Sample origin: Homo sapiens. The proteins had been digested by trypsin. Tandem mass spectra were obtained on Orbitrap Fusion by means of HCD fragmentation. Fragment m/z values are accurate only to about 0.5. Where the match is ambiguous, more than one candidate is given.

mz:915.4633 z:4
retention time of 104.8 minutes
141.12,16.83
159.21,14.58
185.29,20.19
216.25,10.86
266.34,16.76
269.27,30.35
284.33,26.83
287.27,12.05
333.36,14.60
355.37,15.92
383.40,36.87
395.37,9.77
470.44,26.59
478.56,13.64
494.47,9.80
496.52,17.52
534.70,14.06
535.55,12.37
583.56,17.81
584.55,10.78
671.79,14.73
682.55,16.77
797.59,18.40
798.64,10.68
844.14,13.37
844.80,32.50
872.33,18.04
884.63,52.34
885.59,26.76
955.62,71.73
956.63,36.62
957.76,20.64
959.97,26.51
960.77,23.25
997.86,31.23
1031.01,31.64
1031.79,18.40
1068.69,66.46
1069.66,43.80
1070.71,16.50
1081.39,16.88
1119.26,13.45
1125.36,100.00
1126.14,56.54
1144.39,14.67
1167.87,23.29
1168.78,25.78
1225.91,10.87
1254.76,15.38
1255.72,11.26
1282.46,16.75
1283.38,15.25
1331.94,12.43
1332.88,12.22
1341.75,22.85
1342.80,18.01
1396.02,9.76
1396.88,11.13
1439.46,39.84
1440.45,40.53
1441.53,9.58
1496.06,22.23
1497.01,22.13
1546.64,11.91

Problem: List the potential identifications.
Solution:
- ASQPSVVISQVIDMRDEEFSVSSVLASDVIHASR, secure, 99%

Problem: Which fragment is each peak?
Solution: 141.12 [b2-H2O], 159.21 [b2], 269.27 [b3-H2O], 287.27 [b3], 333.36 [y3], 470.44 [y4], 478.56 [y9^2], 583.56 [y5], 671.79 [y13^2], 682.55 [y6], 797.59 [y7], 798.64 [y7 isotope], 884.63 [y8], 885.59 [y8 isotope], 955.62 [y9], 956.63 [y9 isotope], 997.86 [y27^3 or b10], 1031.01 [y28^3], 1068.69 [y10], 1069.66 [y10 isotope], 1125.36 [y31^3], 1167.87 [y11], 1225.91 [y22^2], 1254.76 [y12], 1255.72 [y12 isotope], 1282.46 [y23^2], 1331.94 [y24^2], 1341.75 [y13], 1342.80 [y13 isotope], 1396.02 [y25^2], 1439.46 [y26^2], 1496.06 [y27^2]

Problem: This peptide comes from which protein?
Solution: Serine/threonine-protein kinase MRCK alpha (CDC42BPA, Q5VT25), residues 1123 to 1156.

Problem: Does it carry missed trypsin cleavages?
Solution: Uncut after R15; total 1.

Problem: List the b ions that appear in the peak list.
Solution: b2 and b3.

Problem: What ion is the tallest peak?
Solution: Ion: y31^3. m/z: 1125.36. Corresponds to the last 31 residues (PSVVISQVIDMRDEEFSVSSVLASDVIHASR), charge 3+.